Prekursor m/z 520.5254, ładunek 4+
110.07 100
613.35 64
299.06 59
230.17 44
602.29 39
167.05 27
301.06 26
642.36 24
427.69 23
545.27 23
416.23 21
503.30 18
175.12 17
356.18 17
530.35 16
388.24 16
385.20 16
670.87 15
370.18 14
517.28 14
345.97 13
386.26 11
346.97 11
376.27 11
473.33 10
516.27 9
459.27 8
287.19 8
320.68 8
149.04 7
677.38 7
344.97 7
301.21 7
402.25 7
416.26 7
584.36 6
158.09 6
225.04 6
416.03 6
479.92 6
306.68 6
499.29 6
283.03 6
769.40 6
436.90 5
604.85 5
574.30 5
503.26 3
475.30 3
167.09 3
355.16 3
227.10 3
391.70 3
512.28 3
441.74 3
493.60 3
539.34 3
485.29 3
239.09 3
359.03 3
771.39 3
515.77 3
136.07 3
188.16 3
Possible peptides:
* (tmt)-GEEGHDPK(tmt)EPEQLR, 99%
Formula: C83[13C]8H145N23[15N]2O30 | Precursor mass error: -3.5 ppm | Bond coverage: 10 of 13 | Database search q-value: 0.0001 | Organism: Mus musculus | Residues whose order the peaks leave open: P7-K8, P10-E11, Q12-L13
Fragment ions:
110.07 100 (H immonium)
613.35 64 (y8++)
299.06 59 (unassigned)
230.17 44 (intact tag)
602.29 39 (b4+)
167.05 27 (unassigned)
301.06 26 (unassigned)
642.36 24 (y5+)
427.69 23 (b6++)
545.27 23 (b3+)
416.23 21 (b2+)
503.30 18 (unassigned)
175.12 17 (y1+)
356.18 17 (unassigned)
530.35 16 (unassigned)
388.24 16 (a2+)
385.20 16 (unassigned)
670.87 15 (y9++)
370.18 14 (b5++)
517.28 14 (a3+)
345.97 13 (unassigned)
386.26 11 (unassigned)
346.97 11 (unassigned)
376.27 11 (unassigned)
473.33 10 (unassigned)
516.27 9 (precursor-NH3++++)
459.27 8 (unassigned)
287.19 8 (b1+)
320.68 8 (unassigned)
149.04 7 (unassigned)
677.38 7 (unassigned)
344.97 7 (unassigned)
301.21 7 (unassigned)
402.25 7 (unassigned)
416.26 7 (y3+)
584.36 6 (internal PK(tmt)E)
158.09 6 (y1-NH3+)
225.04 6 (unassigned)
416.03 6 (unassigned)
479.92 6 (b9+++)
306.68 6 (unassigned)
499.29 6 (unassigned)
283.03 6 (unassigned)
769.40 6 (unassigned)
436.90 5 (b8+++)
604.85 5 (unassigned)
574.30 5 (a4+)
503.26 3 (unassigned)
475.30 3 (unassigned)
167.09 3 (unassigned)
355.16 3 (internal PEQ)
227.10 3 (internal EP)
391.70 3 (unassigned)
512.28 3 (unassigned)
441.74 3 (unassigned)
493.60 3 (unassigned)
539.34 3 (unassigned)
485.29 3 (unassigned)
239.09 3 (unassigned)
359.03 3 (unassigned)
771.39 3 (y6+)
515.77 3 (unassigned)
136.07 3 (unassigned)
188.16 3 (unassigned)

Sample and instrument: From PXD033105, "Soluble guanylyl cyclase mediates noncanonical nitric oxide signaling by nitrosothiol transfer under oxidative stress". Species in the dataset: Mus musculus and Rattus norvegicus. Proteolytic enzyme: trypsin. The mass spectrometer used for acquisition was Q Exactive HF.